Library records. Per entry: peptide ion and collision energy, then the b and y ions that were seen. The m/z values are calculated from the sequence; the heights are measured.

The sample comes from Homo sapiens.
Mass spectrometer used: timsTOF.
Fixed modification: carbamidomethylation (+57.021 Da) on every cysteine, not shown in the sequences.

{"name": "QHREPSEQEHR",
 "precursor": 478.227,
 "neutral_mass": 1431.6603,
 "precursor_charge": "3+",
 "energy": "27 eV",
 "productMz": [441.22,551.27,569.28,584.28,652.81,698.32,785.35,882.41],
 "intensity": [66,41,38,100,76,61,28,46],
 "label": ["y3","b4","y4","y9++","y10++","y5","y6","y7"]}

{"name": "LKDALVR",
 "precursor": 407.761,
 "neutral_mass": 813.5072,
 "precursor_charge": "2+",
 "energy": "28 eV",
 "productMz": [274.19,357.21,387.27,428.25,458.31,573.34,701.43],
 "intensity": [10,12,14,11,55,100,67],
 "label": ["y2","b3","y3","b4","y4","y5","y6"]}

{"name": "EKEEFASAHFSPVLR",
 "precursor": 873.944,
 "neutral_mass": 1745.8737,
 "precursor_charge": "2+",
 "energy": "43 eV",
 "productMz": [516.23,571.36,663.30,718.42,855.48,926.52,1084.59,1176.53,1231.66],
 "intensity": [39,46,100,9,19,21,9,44,28],
 "label": ["b4","y5","b5","y6","y7","y8","y10","b10","y11"]}

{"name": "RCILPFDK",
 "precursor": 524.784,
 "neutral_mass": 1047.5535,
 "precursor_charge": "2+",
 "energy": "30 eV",
 "productMz": [409.21,430.22,506.26,543.31,640.36,787.43,892.46,902.46],
 "intensity": [35,56,20,100,26,29,54,29],
 "label": ["y3","b3","y4","b4","b5","b6","y7","b7"]}

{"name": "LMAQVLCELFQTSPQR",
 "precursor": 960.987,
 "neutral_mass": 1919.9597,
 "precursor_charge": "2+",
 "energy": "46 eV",
 "productMz": [245.13,444.23,487.26,543.30,588.31,656.38,716.37,863.44,945.45,976.52,1105.56,1265.59,1378.68],
 "intensity": [70,89,39,30,100,19,52,58,29,24,60,9,18],
 "label": ["b2","b4","y4","b5","y5","b6","y6","y7","b8","y8","y9","y10","y11"]}

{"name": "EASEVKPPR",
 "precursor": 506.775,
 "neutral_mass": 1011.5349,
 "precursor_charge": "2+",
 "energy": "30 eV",
 "productMz": [272.17,369.22,417.16,497.32,516.23,596.39,725.43,812.46,838.43,883.50],
 "intensity": [44,63,49,90,52,100,55,35,15,37],
 "label": ["y2","y3","b4","y4","b5","y5","y6","y7","b8","y8"]}

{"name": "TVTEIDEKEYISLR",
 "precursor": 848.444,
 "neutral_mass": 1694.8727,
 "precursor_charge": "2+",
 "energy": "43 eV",
 "productMz": [302.17,375.24,431.21,488.32,544.30,651.38,659.32,780.43,788.37,908.52,916.46,1037.56,1045.50,1152.59,1208.57,1265.67,1321.65,1394.72,1495.76,1521.77],
 "intensity": [31,48,92,60,28,49,61,77,65,46,26,100,57,82,18,86,6,34,5,6],
 "label": ["b3","y3","b4","y4","b5","y5","b6","y6","b7","y7","b8","y8","b9","y9","b10","y10","b11","y11","y12","b13"]}

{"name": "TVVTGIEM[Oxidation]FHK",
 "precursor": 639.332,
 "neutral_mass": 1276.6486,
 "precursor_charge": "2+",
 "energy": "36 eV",
 "productMz": [201.12,284.17,300.19,431.24,458.26,578.28,700.39,707.32,820.40,877.42,978.47,1077.54],
 "intensity": [72,64,74,78,56,38,45,46,58,100,11,79],
 "label": ["b2","y2","b3","y3","b5","y4","b7","y5","y6","y7","y8","y9"]}

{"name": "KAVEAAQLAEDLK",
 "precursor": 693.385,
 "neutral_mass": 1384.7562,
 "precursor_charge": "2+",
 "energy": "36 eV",
 "productMz": [299.21,375.22,428.25,499.29,504.27,570.32,575.30,688.39,698.38,811.47,816.45,887.48,958.52,1011.55,1087.56,1126.57,1186.63,1257.67],
 "intensity": [36,34,37,30,30,42,54,29,22,27,66,49,29,20,6,100,36,37],
 "label": ["b3","y3","b4","b5","y4","b6","y5","y6","b7","b8","y7","y8","y9","b10","y10","b11","y11","y12"]}

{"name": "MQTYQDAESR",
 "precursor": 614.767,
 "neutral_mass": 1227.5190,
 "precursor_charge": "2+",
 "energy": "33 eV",
 "productMz": [260.11,361.15,391.19,462.23,577.26,652.28,705.32,838.34,868.38,969.43,1097.49],
 "intensity": [26,22,21,17,42,13,69,16,46,100,2],
 "label": ["b2","b3","y3","y4","y5","b5","y6","b7","y7","y8","y9"]}

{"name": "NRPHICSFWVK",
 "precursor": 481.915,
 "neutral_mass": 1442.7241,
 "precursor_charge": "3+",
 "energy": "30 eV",
 "productMz": [246.18,271.15,309.68,368.20,389.69,432.26,433.21,505.26,506.74,538.77,579.33,599.78,618.35,649.32,666.36,778.38,826.39,865.41,939.48,1012.48,1173.59,1198.56],
 "intensity": [40,34,28,7,57,20,55,100,21,11,13,33,28,16,20,26,14,15,18,13,2,8],
 "label": ["y2","b2","b5++","b3","b6++","y3","b7++","b4","b8++","y8++","y4","b9++","b5","b10++","y5","b6","y6","b7","y7","b8","y9","b9"]}

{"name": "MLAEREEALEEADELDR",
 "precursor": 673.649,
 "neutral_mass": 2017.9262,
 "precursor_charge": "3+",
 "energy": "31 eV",
 "productMz": [290.15,403.23,430.20,522.26,532.27,586.78,647.30,651.31,686.82,718.34,730.36,847.38,852.39,859.40,887.91,930.43,944.45,976.42,1043.52,1089.51],
 "intensity": [100,47,72,76,56,79,60,60,36,72,84,44,58,29,69,87,64,20,35,44],
 "label": ["y2","y3","b7++","b9++","y4","b10++","y5","b11++","b12++","y6","b6","y7","y14++","b7","y15++","b8","y16++","y8","b9","y9"]}

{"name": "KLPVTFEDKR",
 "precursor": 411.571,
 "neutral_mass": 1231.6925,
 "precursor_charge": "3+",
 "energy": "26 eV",
 "productMz": [303.21,418.24,447.74,496.26,547.28,694.35,795.40,894.47],
 "intensity": [60,16,44,100,17,67,55,28],
 "label": ["y2","y3","y7++","y8++","y4","y5","y6","y7"]}